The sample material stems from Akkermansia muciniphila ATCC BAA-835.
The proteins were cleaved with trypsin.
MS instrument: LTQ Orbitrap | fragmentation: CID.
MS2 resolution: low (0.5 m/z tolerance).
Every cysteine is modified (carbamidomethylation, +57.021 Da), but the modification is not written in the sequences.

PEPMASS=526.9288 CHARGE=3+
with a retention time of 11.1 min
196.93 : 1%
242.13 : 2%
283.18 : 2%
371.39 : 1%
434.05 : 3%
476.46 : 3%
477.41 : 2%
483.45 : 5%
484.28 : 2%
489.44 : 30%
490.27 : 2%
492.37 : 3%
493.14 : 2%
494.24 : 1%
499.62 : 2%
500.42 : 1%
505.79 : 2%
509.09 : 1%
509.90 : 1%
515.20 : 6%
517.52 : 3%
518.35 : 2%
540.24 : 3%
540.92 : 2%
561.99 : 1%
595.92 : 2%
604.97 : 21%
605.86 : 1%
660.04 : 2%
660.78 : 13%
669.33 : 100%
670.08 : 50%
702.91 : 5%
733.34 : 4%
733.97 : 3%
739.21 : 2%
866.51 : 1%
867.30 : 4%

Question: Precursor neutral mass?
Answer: The m/z less the proton mass (1.00728), all multiplied by 3, is 1577.765 Da.

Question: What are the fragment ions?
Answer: 283.18: y4++, 489.44: y11+++, 540.24: y8++, 595.92: y9-H2O++, 604.97: y9++, 660.78: y10-NH3++ or y10-H2O++, 669.33: y10++, 702.91: b11++, 733.34: y11++

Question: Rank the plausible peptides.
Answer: LKEEQCPEAYRR
Confidence: very strong, 99%
Lower-ranked matches: n/a